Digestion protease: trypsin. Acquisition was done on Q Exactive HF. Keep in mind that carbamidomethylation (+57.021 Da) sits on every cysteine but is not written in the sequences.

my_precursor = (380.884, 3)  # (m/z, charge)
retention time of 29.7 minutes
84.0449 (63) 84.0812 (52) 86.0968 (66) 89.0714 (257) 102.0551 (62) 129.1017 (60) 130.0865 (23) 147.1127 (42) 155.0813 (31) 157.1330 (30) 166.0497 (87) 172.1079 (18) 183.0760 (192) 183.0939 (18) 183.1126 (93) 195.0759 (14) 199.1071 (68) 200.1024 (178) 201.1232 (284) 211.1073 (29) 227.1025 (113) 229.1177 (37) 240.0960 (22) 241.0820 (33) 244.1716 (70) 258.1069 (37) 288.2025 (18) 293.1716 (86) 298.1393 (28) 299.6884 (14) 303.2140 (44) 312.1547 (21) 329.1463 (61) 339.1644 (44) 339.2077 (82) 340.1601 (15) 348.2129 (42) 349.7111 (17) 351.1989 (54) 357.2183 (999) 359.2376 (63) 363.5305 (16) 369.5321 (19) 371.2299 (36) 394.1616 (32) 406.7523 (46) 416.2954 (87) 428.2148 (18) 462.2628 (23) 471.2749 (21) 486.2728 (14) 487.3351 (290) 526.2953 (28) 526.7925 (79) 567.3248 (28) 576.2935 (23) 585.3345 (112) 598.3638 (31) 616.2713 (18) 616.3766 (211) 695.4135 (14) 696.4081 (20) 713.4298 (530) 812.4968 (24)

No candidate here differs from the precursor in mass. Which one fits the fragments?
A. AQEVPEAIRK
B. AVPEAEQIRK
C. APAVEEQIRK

Candidate A.

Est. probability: 99%
Peak annotations: 147.1127 is y1; 303.2140 is y2; 416.2954 is y3; 487.3351 is y4; 244.1716 is y4^2+; 616.3766 is y5; 713.4298 is y6; 357.2183 is y6^2+; 812.4968 is y7; 406.7523 is y7^2+; 471.2749 is y8^2+; 200.1024 is b2; 329.1463 is b3; 428.2148 is b4; 129.1017 is y1-H2O; 130.0865 is y1-NH3; 598.3638 is y5-H2O; 299.6884 is y5-H2O^2+; 695.4135 is y6-H2O; 696.4081 is y6-NH3; 348.2129 is y6-H2O^2+; 526.2953 is y9-H2O^2+; 526.7925 is y9-NH3^2+; 183.0760 is b2-NH3; 172.1079 is a2; 199.1071 is int(PE-CO); 201.1232 is int(EV-CO); 211.1073 is int(EV-H2O); 227.1025 is int(PE); 229.1177 is int(EV); 240.0960 is int(QE-H2O); 258.1069 is int(QE); 298.1393 is int(PEA); 567.3248 is int(PEAIR); 84.0449 is imm(E-H2O); 84.0812 is imm(K-NH3); 86.0968 is imm(L/I); 102.0551 is imm(E)